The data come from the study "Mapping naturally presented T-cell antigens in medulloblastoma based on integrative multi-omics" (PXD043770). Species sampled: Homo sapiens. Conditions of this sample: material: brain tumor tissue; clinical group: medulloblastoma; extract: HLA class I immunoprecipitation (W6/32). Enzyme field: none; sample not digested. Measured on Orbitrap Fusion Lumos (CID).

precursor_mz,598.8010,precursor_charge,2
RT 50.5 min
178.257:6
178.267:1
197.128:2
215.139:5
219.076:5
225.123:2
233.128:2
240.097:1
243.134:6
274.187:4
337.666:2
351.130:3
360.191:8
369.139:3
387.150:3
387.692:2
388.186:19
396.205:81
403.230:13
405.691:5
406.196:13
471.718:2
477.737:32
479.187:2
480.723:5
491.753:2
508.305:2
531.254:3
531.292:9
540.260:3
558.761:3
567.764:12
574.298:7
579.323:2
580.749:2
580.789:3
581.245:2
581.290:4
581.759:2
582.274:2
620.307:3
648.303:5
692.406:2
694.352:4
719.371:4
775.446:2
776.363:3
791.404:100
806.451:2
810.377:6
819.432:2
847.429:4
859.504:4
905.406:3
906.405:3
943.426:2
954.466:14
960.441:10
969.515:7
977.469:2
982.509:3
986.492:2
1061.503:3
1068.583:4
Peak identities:
791.404	y(6)
396.205	y(6)++
477.737	y(7)++
388.186	b(3)-H2O
954.466	y(7)
403.230	y(3)
406.196	b(3)
531.292	y(4)
243.134	b(2)
215.139	a(2)
648.303	b(5)-H2O
274.187	y(2)
694.352	y(5)
531.254	b(8)-H2O++
776.363	b(6)-H2O
540.260	b(8)++
1061.503	b(8)-H2O
906.405	b(7)-H2O 13C
905.406	b(7)-H2O
225.123	b(2)-H2O
387.692	y(6)-NH3++
Possible peptides:
#1 ELYPYQERV | 0.99
Molecular formula: C55H81N13O17 | Error: +0.1 ppm | Explained intensity: 68% | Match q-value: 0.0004 | Species: Homo sapiens | Precursor neutral mass: 1195.587 Da
Probable co-eluting peptide: KVYNIQIRY, charge 2, m/z 598.84; its peaks: y(4) 579.323, y(5) 692.406, y(6) 806.451, b(7) 859.504, y(7) 969.515, y(8) 1068.583